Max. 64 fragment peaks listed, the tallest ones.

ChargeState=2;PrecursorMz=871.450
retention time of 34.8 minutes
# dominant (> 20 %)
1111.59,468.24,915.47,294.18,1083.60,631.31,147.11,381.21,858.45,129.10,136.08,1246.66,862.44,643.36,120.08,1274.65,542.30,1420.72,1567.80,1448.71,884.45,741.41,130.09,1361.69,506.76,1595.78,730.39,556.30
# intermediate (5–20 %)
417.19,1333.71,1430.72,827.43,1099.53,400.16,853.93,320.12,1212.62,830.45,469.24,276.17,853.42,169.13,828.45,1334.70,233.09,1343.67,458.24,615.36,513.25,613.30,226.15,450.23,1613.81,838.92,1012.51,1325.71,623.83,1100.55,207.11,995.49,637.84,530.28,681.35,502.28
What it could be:
  MERILSQGPVYSSFK: 99%
Formula: C78H124N20O23S | Calculated monoisotopic mass: 1740.8869 Da | Intensity explained: 87% | Bond coverage: 13 of 14 | Neutral mass: 1740.885 Da
Peak identities: 1111.59: b_10, 468.24: y_4, 915.47: b_8, 294.18: y_2, 1083.60: a_10, 631.31: y_5, 147.11: y_1, 381.21: y_3, 858.45: b_7, 129.10: y_1-H2O, 136.08: Y immonium, 1246.66: a_11, 862.44: p-H2O++, 643.36: b_5, 120.08: F immonium, 1274.65: b_11, 1420.72: a_13, 1448.71: b_13, 884.45: y_8, 741.41: y_13++, 130.09: y_1-NH3, 1361.69: b_12, 506.76: b_9++, 1595.78: b_14, 730.39: b_6, 556.30: b_10++, 417.19: b_3, 1430.72: b_13-H2O, 827.43: y_7, 1099.53: y_10, 400.16: b_3-NH3, 1212.62: y_11, 830.45: a_7, 276.17: y_2-H2O, 233.09: a_2, 1343.67: b_12-H2O, 458.24: b_8++, 615.36: a_5, 513.25: b_4-NH3, 613.30: y_5-H2O, 450.23: y_4-H2O, 1012.51: b_9, 1325.71: y_12, 995.49: b_9-NH3, 637.84: b_11++, 530.28: b_4, 681.35: b_12++, 502.28: a_4

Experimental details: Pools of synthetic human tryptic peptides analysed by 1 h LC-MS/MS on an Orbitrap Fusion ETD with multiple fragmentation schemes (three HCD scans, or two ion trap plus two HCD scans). Sample conditions: run type: standard. For these spectra the fragmentation method was HCD. No biological sample was used; the peptides were synthesised.